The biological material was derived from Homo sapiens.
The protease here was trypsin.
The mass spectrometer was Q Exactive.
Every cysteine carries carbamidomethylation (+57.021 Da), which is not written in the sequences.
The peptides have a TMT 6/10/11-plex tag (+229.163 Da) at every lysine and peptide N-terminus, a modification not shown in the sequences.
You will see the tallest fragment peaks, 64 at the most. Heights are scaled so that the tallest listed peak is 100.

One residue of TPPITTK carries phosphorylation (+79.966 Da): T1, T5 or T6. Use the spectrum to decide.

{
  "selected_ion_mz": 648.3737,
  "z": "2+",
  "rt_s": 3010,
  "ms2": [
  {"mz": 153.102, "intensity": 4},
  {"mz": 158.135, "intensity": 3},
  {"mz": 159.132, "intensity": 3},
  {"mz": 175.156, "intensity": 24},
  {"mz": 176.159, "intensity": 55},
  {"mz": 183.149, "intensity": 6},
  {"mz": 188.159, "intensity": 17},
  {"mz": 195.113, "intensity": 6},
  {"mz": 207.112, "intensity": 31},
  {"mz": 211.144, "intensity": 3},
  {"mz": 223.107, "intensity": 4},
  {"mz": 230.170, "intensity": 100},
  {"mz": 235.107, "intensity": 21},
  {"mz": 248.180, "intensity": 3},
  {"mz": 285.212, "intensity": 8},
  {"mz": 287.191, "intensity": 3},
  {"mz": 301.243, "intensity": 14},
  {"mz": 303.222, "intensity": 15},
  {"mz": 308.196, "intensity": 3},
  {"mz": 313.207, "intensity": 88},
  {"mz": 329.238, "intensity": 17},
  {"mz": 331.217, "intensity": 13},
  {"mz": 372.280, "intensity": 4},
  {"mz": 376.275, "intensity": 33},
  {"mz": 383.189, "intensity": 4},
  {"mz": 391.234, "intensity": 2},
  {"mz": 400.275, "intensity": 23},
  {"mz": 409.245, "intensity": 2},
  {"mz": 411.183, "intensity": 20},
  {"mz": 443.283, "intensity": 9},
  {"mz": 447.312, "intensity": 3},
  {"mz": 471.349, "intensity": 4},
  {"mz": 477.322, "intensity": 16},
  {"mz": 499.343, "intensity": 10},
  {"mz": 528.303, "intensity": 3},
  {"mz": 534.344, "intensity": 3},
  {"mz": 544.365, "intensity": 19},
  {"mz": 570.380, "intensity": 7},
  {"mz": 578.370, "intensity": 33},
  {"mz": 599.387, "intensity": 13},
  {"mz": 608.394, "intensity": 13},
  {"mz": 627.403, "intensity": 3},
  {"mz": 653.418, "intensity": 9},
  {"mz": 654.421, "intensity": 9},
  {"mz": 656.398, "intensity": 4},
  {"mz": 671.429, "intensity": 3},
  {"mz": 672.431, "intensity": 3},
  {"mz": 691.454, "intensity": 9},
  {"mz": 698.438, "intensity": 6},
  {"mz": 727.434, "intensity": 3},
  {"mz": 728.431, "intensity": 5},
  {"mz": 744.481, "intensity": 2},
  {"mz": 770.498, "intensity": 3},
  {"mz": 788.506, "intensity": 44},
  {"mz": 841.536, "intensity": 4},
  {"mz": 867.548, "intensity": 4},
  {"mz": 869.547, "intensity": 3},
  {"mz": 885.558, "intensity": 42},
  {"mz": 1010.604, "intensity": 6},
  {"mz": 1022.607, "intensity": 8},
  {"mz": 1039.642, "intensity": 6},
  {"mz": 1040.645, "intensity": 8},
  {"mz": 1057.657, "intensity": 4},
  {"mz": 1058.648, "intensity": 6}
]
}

T(ph)PPITTK, modified at T1. y3 at 578.370, y5 at 788.506 and y6 at 885.558 will fit T1 but will not fit T5. Putting the modification on T1 matches y3 at 578.370, y5 at 788.506 and y6 at 885.558; putting it on T6 does not.

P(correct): 0.99
Annotated peaks: 230.170 is intact tag, 308.196 is PPI internal, 376.275 is y1, 383.189 is a1, 409.245 is PPIT internal, 411.183 is b1, 443.283 is y6^2+, 477.322 is y2, 578.370 is y3, 599.387 is precursor-H3PO4^2+, 691.454 is y4, 770.498 is y5-H2O, 788.506 is y5, 867.548 is y6-H2O, 885.558 is y6